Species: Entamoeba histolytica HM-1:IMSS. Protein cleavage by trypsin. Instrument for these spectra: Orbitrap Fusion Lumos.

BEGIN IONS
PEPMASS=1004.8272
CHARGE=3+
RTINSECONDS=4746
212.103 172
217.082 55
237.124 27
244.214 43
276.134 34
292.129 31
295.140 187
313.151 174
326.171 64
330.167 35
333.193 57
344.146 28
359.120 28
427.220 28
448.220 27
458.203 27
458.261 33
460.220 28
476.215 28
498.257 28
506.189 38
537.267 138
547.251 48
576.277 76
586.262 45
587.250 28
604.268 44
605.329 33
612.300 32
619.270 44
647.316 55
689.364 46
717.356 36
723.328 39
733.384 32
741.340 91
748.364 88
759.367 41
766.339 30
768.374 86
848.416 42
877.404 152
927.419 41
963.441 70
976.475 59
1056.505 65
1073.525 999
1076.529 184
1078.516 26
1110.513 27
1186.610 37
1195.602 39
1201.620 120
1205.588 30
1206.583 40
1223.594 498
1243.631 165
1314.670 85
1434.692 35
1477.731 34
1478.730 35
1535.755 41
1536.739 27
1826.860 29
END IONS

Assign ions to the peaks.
{"int. PN": 212.10, "int. SE": 217.08, "int. FQ": 276.13, "int. YAG": 292.13, "int. PNT-H2O": 295.14, "int. PNT": 313.15, "int. PVE": 326.17, "int. SEI": 330.17, "y_2": 333.19, "int. DDI": 344.15, "int. QDD": 359.12, "int. PVET": 427.22, "b_4": 458.26, "int. FPNT": 460.22, "int. PNTY": 476.22, "int. PVETA": 498.26, "int. FQDD": 506.19, "y_9(2+)": 537.27, "int. PNTYA": 547.25, "y_4": 576.28, "int. PNTYAG": 604.27, "b_5": 605.33, "b_10(2+)": 612.30, "y_5": 647.32, "b_6": 733.38, "y_6": 748.36, "b_13-H2O(2+)": 759.37, "b_13(2+)": 768.37, "b_7": 848.42, "y_7": 877.40, "b_8": 963.44, "y_8": 976.48, "y_9-NH3": 1056.51, "y_9": 1073.53, "b_9": 1076.53, "y_10": 1186.61, "a_10": 1195.60, "b_10-H2O": 1205.59, "b_10-H2O 13C": 1206.58, "b_10": 1223.59, "y_11": 1243.63, "y_12": 1314.67, "b_12": 1434.69, "y_13": 1477.73, "y_13 13C": 1478.73, "b_16": 1826.86}

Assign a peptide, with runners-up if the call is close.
{"KSEIFQDDIFPNTYAGIPVETANEWK": "99%"}